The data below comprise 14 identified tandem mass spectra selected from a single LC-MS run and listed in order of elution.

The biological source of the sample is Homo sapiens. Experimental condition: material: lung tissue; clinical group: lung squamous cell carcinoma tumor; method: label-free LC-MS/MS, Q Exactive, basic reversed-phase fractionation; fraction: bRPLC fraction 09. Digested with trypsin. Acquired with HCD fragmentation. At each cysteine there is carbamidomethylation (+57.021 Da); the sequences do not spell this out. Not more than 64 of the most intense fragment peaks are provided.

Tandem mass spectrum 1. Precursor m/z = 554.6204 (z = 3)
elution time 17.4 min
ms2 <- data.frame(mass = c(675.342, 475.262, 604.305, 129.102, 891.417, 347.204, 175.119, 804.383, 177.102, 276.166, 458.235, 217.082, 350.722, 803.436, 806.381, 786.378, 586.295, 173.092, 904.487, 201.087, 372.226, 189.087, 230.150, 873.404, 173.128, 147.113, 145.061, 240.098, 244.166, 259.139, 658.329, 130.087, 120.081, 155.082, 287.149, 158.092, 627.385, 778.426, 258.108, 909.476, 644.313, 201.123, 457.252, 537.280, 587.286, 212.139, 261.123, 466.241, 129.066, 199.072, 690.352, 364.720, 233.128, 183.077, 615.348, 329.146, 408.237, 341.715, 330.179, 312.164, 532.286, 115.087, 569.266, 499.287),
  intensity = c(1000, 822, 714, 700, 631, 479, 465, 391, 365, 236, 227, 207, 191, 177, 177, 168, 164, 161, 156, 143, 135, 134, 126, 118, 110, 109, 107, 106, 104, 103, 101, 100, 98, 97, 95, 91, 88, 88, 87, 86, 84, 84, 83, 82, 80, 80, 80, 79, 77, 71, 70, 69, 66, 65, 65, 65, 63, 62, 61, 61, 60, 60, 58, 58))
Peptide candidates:
1) [+43.0058]-TKKQELSEAEQATR [very strong, 98%]
Mass error: +0.8 ppm
Peak assignments: 145.061 -> b1; 155.082 -> int. AT-H2O; 158.092 -> y1-NH3; 173.092 -> int. AT; 173.128 -> int. LS-CO; 175.119 -> y1; 183.077 -> int. EA-H2O; 189.087 -> int. SE-CO; 199.072 -> int. SE-H2O; 201.087 -> int. EA; 201.123 -> int. LS; 217.082 -> int. SE; 240.098 -> int. QE-H2O; 258.108 -> int. QE; 259.139 -> y2-NH3; 276.166 -> y2; 329.146 -> int. AEQ; 330.179 -> y3-NH3; 347.204 -> y3; 457.252 -> y4-H2O; 458.235 -> y4-NH3; 475.262 -> y4; 499.287 -> int. KQEL; 586.295 -> y5-H2O; 604.305 -> y5; 658.329 -> b11(2+); 675.342 -> y6; 786.378 -> y7-H2O; 804.383 -> y7; 873.404 -> y8-H2O; 891.417 -> y8

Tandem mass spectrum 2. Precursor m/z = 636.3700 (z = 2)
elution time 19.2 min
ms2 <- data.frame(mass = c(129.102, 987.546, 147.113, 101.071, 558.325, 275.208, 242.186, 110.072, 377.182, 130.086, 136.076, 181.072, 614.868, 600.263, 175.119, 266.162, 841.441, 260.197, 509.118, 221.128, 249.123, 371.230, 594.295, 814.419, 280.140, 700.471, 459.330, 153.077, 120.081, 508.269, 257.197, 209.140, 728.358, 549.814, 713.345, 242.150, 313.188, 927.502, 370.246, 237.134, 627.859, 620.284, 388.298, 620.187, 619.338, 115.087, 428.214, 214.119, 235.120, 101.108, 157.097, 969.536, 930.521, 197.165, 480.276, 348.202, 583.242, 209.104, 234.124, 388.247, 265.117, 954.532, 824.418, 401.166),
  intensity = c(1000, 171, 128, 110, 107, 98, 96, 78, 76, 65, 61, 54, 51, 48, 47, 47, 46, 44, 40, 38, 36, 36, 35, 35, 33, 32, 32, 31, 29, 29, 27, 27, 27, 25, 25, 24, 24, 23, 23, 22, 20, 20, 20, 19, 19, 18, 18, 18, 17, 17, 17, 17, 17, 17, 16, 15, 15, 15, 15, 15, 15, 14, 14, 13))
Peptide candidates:
1) [+43.0058]-LKGDDLQAIKK [very strong, 99%]
Mass error: +0.7 ppm
Peak assignments: 101.071 -> imm. Q; 101.108 -> imm. K; 129.102 -> a1; 130.086 -> y1-NH3; 147.113 -> y1; 157.097 -> b1; 242.150 -> int. LQ; 242.186 -> int. IK; 257.197 -> a2; 275.208 -> y2; 313.188 -> int. LQA; 401.166 -> int. GDDL; 428.214 -> int. DLQA; 459.330 -> y4; 549.814 -> y10-NH3(2+); 558.325 -> y10(2+); 627.859 -> precursor-NH3(2+); 700.471 -> y6; 930.521 -> y8; 969.536 -> y9-H2O; 987.546 -> y9

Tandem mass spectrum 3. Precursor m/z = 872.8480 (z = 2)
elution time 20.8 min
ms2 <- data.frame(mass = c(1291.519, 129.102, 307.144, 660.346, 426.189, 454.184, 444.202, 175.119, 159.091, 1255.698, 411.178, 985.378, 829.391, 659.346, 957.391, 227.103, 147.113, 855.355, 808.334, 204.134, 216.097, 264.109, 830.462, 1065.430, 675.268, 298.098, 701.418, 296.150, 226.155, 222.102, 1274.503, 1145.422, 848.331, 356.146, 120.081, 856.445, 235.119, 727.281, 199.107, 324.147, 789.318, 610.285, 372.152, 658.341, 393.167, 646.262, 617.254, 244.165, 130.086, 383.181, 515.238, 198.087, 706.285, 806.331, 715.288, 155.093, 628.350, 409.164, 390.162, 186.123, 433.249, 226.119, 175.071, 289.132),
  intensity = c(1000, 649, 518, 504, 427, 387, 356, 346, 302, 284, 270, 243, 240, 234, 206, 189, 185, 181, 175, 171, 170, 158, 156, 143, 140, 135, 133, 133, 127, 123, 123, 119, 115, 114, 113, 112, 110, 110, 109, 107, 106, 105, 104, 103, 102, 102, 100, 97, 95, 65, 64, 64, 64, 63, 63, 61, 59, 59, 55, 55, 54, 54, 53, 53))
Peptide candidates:
1) [+43.0058]-SWHPEEFNCAHCK [very strong, 99%]
Mass error: -3.9 ppm
Peak assignments: 120.081 -> imm. F; 129.102 -> y1-H2O; 130.086 -> y1-NH3; 147.113 -> y1; 159.091 -> imm. W; 289.132 -> a2; 307.144 -> y2; 356.146 -> int. PEE; 426.189 -> a3; 444.202 -> y3; 454.184 -> b3; 515.238 -> y4; 617.254 -> int. PEEFN; 646.262 -> y10(2+); 675.268 -> y5; 706.285 -> y11-NH3(2+); 789.318 -> y6; 1065.430 -> y8; 1274.503 -> y10-NH3; 1291.519 -> y10

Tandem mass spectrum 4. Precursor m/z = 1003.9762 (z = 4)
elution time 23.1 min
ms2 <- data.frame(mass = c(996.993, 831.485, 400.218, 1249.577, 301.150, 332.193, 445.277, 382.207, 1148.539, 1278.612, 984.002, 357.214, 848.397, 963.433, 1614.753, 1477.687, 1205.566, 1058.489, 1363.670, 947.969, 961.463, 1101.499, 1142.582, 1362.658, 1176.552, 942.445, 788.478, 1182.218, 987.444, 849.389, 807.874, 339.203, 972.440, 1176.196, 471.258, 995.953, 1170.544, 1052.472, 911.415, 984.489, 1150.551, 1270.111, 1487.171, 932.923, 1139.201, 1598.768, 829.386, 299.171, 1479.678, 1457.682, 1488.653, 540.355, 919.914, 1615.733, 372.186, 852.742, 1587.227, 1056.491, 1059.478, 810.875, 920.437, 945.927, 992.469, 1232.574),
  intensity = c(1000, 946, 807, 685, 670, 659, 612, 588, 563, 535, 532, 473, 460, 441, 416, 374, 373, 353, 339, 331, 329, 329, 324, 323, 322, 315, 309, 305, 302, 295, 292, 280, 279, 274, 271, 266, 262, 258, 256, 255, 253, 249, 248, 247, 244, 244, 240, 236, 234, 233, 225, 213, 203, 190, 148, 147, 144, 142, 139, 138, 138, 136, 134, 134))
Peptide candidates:
1) [+43.0058]-EKVAQLEAQCQEPCKDTVQIHDITGKDCQDIANK [strong, 90%]
Mass error: +0.8 ppm
Peak assignments: 299.171 -> int. VAQ; 301.150 -> b2; 332.193 -> y3; 382.207 -> b3-H2O; 400.218 -> b3; 445.277 -> y4; 471.258 -> b4; 807.874 -> y14(2+); 848.397 -> y7; 852.742 -> y22(3+); 963.433 -> y8; 1148.539 -> y10; 1232.574 -> y11-NH3; 1249.577 -> y11; 1270.111 -> y22-NH3(2+); 1278.612 -> y22(2+); 1362.658 -> y12; 1363.670 -> y12 M+1; 1457.682 -> b12; 1477.687 -> y13; 1487.171 -> y25(2+); 1614.753 -> y14

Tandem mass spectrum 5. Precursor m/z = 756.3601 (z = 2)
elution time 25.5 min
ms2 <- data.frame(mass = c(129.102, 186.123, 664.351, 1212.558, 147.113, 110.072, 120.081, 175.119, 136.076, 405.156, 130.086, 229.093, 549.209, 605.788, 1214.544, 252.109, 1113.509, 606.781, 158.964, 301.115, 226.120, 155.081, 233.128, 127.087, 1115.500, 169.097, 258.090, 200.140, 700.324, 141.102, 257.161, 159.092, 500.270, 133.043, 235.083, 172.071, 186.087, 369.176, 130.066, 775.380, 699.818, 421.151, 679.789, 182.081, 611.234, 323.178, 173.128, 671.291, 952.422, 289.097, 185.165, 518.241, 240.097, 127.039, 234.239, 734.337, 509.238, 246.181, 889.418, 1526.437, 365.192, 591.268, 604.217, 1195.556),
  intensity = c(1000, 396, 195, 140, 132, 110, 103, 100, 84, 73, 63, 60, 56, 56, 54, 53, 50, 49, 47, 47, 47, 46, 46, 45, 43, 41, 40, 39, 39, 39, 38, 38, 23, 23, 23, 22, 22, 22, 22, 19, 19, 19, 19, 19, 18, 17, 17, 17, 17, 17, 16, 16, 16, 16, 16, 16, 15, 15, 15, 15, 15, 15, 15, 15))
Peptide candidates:
1) [+43.0058]-AGKPYCQPCFLK [very strong, 99%]
Mass error: -0.3 ppm
Peak assignments: 120.081 -> imm. F; 129.102 -> y1-H2O; 130.086 -> y1-NH3; 133.043 -> imm. C(cam); 136.076 -> imm. Y; 147.113 -> y1; 172.071 -> b2; 405.156 -> int. PCF; 421.151 -> int. PYC; 518.241 -> int. PCFL; 549.209 -> int. PYCQ; 606.781 -> y9(2+); 664.351 -> y5; 775.380 -> y6-NH3; 952.422 -> y7; 1115.500 -> y8; 1212.558 -> y9

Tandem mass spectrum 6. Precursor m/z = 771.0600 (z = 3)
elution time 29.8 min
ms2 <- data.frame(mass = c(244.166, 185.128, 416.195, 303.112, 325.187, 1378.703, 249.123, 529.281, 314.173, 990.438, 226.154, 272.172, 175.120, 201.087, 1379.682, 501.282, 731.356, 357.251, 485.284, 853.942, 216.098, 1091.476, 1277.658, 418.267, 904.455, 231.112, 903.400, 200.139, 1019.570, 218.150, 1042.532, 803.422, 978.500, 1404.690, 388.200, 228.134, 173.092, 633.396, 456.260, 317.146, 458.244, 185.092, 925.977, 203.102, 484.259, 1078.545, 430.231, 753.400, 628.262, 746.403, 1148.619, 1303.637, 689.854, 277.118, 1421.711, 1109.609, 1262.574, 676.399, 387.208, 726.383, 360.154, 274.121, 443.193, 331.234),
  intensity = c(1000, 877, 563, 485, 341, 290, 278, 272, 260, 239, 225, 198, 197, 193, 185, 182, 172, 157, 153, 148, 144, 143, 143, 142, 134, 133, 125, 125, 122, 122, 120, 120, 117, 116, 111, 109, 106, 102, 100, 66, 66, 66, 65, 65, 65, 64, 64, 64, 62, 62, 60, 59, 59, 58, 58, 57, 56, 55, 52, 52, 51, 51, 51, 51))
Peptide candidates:
1) [+43.0058]-IAEFTTNLTEEEEKSKSLAK [very strong, 99%]
Mass error: -0.4 ppm
Peak assignments: 200.139 -> a2; 218.150 -> y2; 228.134 -> b2; 317.146 -> int. TTN; 331.234 -> y3; 418.267 -> y4; 430.231 -> int. TTNL; 501.282 -> y9-H2O(2+); 633.396 -> y6; 689.854 -> y12(2+); 746.403 -> y13(2+); 803.422 -> y14(2+); 853.942 -> y15(2+); 904.455 -> y16(2+); 1019.570 -> y9; 1042.532 -> y18(2+); 1148.619 -> y10; 1277.658 -> y11; 1378.703 -> y12

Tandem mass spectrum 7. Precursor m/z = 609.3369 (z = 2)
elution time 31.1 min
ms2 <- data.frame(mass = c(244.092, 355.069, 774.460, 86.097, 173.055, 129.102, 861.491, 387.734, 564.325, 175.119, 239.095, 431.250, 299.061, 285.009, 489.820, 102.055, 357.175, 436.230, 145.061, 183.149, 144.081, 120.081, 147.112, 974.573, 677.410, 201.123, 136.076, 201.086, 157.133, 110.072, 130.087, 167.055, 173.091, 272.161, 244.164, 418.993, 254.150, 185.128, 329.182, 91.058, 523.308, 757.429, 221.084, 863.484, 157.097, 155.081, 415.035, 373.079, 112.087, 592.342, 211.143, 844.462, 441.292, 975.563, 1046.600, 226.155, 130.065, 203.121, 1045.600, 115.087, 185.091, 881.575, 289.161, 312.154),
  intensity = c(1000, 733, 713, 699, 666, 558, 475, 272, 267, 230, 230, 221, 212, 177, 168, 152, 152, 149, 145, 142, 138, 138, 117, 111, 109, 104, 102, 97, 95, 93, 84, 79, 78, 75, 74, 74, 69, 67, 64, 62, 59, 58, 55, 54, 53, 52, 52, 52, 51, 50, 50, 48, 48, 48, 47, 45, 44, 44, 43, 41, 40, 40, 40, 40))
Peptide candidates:
1) [+43.0058]-EALSPIKFNR [very strong, 99%]
Mass error: +2.3 ppm
Peak assignments: 86.097 -> imm. L/I; 102.055 -> imm. E; 112.087 -> imm. R-NH3; 120.081 -> imm. F; 145.061 -> a1; 157.097 -> int. SP-CO; 157.133 -> int. AL-CO; 173.055 -> b1; 175.119 -> y1; 183.149 -> int. PI-CO; 185.091 -> int. SP; 185.128 -> int. AL; 201.123 -> int. LS; 211.143 -> int. PI; 244.092 -> b2; 254.150 -> int. ALS-H2O; 272.161 -> int. ALS; 289.161 -> y2; 329.182 -> a3; 357.175 -> b3; 387.734 -> y6(2+); 431.250 -> y7(2+); 436.230 -> y3; 523.308 -> y9(2+); 564.325 -> y4; 677.410 -> y5; 757.429 -> y6-NH3; 774.460 -> y6; 844.462 -> y7-NH3; 861.491 -> y7; 974.573 -> y8

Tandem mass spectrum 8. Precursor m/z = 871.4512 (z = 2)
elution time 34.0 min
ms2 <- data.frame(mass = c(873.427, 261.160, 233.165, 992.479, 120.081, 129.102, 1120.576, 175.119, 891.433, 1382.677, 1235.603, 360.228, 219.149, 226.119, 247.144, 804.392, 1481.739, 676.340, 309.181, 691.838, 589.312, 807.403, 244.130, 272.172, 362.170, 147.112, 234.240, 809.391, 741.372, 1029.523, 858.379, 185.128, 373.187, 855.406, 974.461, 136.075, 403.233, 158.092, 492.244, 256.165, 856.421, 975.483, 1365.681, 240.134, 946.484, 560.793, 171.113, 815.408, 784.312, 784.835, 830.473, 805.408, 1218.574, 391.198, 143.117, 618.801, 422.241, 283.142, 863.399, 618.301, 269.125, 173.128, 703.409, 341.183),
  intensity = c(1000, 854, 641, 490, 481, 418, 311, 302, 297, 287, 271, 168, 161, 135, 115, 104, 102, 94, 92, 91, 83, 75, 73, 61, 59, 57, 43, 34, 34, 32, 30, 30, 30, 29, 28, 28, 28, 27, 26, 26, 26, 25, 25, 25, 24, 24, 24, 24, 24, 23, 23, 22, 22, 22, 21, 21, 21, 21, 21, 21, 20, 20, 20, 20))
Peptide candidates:
1) LFVFDKTSQSWVER [very strong, 99%]
Mass error: +2.5 ppm
Peak assignments: 120.081 -> imm. F; 158.092 -> y1-NH3; 175.119 -> y1; 219.149 -> int. FV-CO; 233.165 -> a2; 244.130 -> int. DK; 247.144 -> int. FV; 261.160 -> b2; 360.228 -> b3; 362.170 -> int. VFD; 373.187 -> int. SWV; 391.198 -> int. FDK; 403.233 -> y3; 492.244 -> int. FDKT; 560.793 -> y9(2+); 589.312 -> y4; 618.301 -> y10(2+); 618.801 -> y10(2+) M+1; 676.340 -> y5; 691.838 -> y11(2+); 741.372 -> y12(2+); 873.427 -> y7-H2O; 891.433 -> y7; 974.461 -> y8-H2O; 992.479 -> y8; 1120.576 -> y9; 1218.574 -> y10-NH3; 1235.603 -> y10; 1382.677 -> y11; 1481.739 -> y12

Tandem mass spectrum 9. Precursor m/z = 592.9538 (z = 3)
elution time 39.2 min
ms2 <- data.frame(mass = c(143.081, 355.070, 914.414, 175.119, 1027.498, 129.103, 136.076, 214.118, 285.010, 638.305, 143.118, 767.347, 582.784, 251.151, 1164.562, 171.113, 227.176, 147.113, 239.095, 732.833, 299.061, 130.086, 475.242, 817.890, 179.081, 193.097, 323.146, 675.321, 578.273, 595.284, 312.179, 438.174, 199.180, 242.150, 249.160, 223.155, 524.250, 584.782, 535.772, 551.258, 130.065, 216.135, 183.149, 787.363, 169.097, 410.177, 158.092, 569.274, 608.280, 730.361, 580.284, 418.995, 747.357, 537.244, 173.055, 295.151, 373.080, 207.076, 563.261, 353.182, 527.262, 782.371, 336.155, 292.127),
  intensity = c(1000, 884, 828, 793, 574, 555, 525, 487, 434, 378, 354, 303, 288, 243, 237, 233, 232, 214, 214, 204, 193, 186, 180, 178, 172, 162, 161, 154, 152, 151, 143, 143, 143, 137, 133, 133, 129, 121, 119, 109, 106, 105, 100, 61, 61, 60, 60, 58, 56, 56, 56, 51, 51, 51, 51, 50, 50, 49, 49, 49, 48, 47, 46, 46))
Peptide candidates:
1) [+43.0058]-VAVDGQHLFEYYHR [very strong, 99%]
Mass error: +0.9 ppm
Peak assignments: 136.076 -> imm. Y; 143.081 -> b1; 143.118 -> int. AV-CO; 158.092 -> y1-NH3; 171.113 -> int. AV; 173.055 -> int. DG; 175.119 -> y1; 214.118 -> b2; 223.155 -> int. HL-CO; 251.151 -> int. HL; 295.151 -> y2-NH3; 312.179 -> y2; 323.146 -> int. GQH; 438.174 -> int. DGQH; 475.242 -> y3; 527.262 -> int. HLFE; 582.784 -> y8(2+); 595.284 -> b6-H2O; 638.305 -> y4; 675.321 -> y10(2+); 732.833 -> y11(2+); 767.347 -> y5; 782.371 -> y12(2+); 817.890 -> y13(2+); 914.414 -> y6; 1027.498 -> y7; 1164.562 -> y8

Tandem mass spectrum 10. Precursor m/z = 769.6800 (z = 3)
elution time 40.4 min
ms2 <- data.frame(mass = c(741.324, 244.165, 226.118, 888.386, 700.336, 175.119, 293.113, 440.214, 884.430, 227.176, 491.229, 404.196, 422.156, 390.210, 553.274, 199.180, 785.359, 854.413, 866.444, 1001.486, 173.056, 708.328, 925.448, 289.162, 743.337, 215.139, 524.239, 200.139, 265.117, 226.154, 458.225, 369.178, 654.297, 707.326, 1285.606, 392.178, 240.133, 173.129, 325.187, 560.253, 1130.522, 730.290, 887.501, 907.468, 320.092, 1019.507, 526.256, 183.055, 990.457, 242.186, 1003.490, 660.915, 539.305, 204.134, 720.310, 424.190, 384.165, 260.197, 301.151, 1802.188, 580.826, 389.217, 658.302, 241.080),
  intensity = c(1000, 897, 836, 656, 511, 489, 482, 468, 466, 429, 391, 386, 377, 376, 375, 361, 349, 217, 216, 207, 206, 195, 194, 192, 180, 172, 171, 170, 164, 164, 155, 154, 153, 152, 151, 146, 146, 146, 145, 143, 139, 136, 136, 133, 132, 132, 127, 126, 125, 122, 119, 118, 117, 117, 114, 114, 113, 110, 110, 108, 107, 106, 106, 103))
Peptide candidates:
1) MQKGDPQVYEELFSYSCPK selected as M+1 [strong, 90%]
Peak assignments: 226.154 -> y2-H2O; 244.165 -> y2; 301.151 -> int. KGD; 325.187 -> int. PQV; 404.196 -> y3; 422.156 -> int. YEE; 440.214 -> int. DPQV; 491.229 -> y4; 560.253 -> b5; 654.297 -> y5; 741.324 -> y6; 785.359 -> b7; 884.430 -> b8; 888.386 -> y7; 1001.486 -> y8; 1130.522 -> y9

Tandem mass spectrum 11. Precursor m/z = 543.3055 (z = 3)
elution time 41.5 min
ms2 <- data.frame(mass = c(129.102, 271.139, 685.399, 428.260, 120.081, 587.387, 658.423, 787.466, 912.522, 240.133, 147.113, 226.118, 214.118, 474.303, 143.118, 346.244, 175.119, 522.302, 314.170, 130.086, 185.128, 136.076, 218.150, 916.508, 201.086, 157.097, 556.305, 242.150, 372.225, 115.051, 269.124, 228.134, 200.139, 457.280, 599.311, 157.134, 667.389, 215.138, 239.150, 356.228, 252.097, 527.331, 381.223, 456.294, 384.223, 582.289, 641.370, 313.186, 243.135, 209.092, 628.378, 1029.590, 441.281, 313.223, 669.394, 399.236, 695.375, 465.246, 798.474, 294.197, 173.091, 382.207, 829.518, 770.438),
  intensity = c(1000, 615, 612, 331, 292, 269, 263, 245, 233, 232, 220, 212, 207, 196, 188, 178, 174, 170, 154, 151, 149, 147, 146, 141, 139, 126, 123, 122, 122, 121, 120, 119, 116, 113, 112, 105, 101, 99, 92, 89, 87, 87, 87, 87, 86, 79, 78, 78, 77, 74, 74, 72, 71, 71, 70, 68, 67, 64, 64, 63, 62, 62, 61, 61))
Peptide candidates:
1) [+43.0058]-NKLAELEEALQKAK [very strong, 99%]
Mass error: +0.4 ppm
Peak assignments: 129.102 -> y1-H2O; 130.086 -> y1-NH3; 147.113 -> y1; 200.139 -> y2-H2O; 218.150 -> y2; 269.124 -> b2-NH3; 294.197 -> y5(2+); 313.186 -> int. ALQ; 313.223 -> int. KLA; 314.170 -> int. LAE; 346.244 -> y3; 381.223 -> b3-H2O; 382.207 -> b3-NH3; 399.236 -> b3; 441.281 -> int. ALQK; 456.294 -> y4-H2O; 457.280 -> y4-NH3; 474.303 -> y4; 582.289 -> b5-NH3; 587.387 -> y5; 599.311 -> b5; 658.423 -> y6; 695.375 -> b6-NH3; 770.438 -> y7-NH3; 787.466 -> y7; 916.508 -> y8; 1029.590 -> y9

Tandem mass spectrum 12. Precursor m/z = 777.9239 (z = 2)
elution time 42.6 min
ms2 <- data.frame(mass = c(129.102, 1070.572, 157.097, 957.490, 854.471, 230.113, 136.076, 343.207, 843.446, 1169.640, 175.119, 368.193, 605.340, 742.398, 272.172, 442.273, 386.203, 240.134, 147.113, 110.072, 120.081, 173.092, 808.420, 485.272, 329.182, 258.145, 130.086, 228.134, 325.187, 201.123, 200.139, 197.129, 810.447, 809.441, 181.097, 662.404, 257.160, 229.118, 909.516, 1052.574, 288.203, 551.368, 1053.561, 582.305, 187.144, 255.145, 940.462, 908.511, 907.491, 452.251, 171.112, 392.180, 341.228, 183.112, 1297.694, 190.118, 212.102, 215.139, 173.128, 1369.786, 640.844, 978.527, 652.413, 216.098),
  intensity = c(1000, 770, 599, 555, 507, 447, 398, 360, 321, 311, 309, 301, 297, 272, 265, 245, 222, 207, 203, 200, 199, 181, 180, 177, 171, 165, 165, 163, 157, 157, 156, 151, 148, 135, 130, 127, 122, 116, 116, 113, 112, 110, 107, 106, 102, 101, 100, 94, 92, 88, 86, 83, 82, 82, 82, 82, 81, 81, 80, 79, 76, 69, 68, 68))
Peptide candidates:
1) [+43.0058]-LTQVLNTHYVAPR [very strong, 99%]
Mass error: +1.2 ppm
Peak assignments: 110.072 -> imm. H; 129.102 -> a1; 136.076 -> imm. Y; 157.097 -> b1; 171.112 -> int. VA; 175.119 -> y1; 200.139 -> int. QV-CO; 212.102 -> int. TQ-H2O; 216.098 -> int. NT; 228.134 -> int. QV; 230.113 -> int. TQ; 240.134 -> b2-H2O; 255.145 -> y2-NH3; 258.145 -> b2; 272.172 -> y2; 329.182 -> int. TQV; 343.207 -> y3; 368.193 -> b3-H2O; 386.203 -> b3; 442.273 -> y4; 485.272 -> b4; 605.340 -> y5; 640.844 -> y11-NH3(2+); 742.398 -> y6; 843.446 -> y7; 940.462 -> y8-NH3; 957.490 -> y8; 1070.572 -> y9; 1169.640 -> y10; 1297.694 -> y11

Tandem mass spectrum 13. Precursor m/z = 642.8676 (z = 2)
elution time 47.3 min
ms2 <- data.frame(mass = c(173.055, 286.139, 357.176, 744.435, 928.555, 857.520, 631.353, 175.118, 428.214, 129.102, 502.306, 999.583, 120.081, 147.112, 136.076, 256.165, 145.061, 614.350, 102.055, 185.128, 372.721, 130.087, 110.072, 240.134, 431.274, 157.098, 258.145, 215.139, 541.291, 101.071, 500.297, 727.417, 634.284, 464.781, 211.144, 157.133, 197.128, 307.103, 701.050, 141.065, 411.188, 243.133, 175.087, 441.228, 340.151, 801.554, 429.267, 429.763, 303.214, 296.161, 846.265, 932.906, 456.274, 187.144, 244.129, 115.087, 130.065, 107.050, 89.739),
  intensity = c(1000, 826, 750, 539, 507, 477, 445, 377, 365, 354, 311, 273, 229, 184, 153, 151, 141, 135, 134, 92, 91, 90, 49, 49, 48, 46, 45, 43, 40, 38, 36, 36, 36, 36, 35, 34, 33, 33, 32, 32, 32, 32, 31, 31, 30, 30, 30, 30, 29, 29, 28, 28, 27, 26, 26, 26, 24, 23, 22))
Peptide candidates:
1) [+43.0058]-ELAALLEAQKR [very strong, 99%]
Mass error: +0.7 ppm
Peak assignments: 101.071 -> imm. Q; 102.055 -> imm. E; 145.061 -> a1; 157.133 -> int. LA-CO; 173.055 -> b1; 175.118 -> y1; 185.128 -> int. LA; 215.139 -> int. LE-CO; 243.133 -> int. LE; 256.165 -> int. LAA; 258.145 -> a2; 286.139 -> b2; 303.214 -> y2; 357.176 -> b3; 372.721 -> y6(2+); 428.214 -> b4; 429.267 -> y7(2+); 431.274 -> y3; 464.781 -> y8(2+); 500.297 -> y9(2+); 502.306 -> y4; 631.353 -> y5; 744.435 -> y6; 857.520 -> y7; 928.555 -> y8

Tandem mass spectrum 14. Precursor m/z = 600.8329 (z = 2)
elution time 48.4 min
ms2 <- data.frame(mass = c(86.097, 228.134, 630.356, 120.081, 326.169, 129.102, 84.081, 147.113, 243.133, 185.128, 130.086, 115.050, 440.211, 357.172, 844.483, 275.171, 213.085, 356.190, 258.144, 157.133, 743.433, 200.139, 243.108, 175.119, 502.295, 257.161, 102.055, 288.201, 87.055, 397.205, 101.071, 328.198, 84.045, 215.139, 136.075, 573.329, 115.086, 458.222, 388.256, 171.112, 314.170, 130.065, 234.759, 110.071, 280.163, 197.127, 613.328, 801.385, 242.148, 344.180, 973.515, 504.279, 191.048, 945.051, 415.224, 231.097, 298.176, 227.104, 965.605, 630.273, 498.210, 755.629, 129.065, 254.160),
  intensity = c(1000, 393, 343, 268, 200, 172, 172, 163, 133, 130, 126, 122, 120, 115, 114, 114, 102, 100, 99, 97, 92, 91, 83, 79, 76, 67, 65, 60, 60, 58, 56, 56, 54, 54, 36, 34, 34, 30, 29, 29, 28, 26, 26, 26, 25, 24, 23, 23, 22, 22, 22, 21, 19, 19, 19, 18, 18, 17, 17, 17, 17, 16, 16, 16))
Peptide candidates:
1) [+43.0058]-ALETIGANLQK [very strong, 99%]
Mass error: +0.2 ppm
Peak assignments: 84.045 -> imm. E-H2O; 84.081 -> imm. K-NH3; 86.097 -> imm. L/I; 87.055 -> a1; 101.071 -> imm. Q; 102.055 -> imm. E; 115.050 -> b1; 129.065 -> int. GA; 129.102 -> y1-H2O; 130.086 -> y1-NH3; 147.113 -> y1; 171.112 -> int. IG; 197.127 -> int. TI-H2O; 200.139 -> a2; 213.085 -> int. ET-H2O; 215.139 -> int. TI; 228.134 -> b2; 231.097 -> int. ET; 242.148 -> int. LQ; 243.108 -> int. GAN; 243.133 -> int. LE; 257.161 -> y2-H2O; 258.144 -> y2-NH3; 275.171 -> y2; 326.169 -> int. LET-H2O; 344.180 -> int. LET; 356.190 -> int. NLQ; 357.172 -> b3; 388.256 -> y3; 440.211 -> b4-H2O; 458.222 -> b4; 502.295 -> y4; 573.329 -> y5; 613.328 -> y6-NH3; 630.356 -> y6; 743.433 -> y7; 844.483 -> y8; 973.515 -> y9